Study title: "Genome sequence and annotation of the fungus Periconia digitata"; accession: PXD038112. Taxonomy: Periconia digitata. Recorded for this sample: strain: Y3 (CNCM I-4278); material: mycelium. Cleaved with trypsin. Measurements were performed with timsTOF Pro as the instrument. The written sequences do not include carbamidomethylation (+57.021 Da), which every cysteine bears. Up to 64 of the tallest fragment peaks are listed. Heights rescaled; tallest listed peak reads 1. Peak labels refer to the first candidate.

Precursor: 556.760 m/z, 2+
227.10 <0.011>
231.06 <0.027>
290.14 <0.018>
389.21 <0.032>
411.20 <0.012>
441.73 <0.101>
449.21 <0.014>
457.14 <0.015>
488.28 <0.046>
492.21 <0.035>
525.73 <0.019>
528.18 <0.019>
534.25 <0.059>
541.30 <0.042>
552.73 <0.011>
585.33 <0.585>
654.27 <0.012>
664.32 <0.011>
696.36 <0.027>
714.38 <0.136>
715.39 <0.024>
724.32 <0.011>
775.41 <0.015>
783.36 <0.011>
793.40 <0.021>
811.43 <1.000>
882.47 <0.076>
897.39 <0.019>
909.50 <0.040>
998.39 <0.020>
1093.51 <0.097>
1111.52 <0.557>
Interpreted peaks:
290.14,y(2)
389.21,y(3)
488.28,y(4)
585.33,y(5)
714.38,y(6)
811.43,y(7)
882.47,y(8)
441.73,y(8)^2+
231.06,b(2)
528.18,b(5)
724.32,b(7)
696.36,y(6)-H2O
793.40,y(7)-H2O
227.10,PE internal
Possible peptides:
  DDAPEPVVDR | very strong
Elemental formula: C46H73N13O19
Bonds covered: 7 of 9
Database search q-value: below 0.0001
Source protein: Eukaryotic translation initiation factor 3 subunit B (PRT1, A0A9W4XS54)
Position in protein: 182-191
Neutral mass: 1111.505 Da
Residues whose order the peaks leave open: D9-R10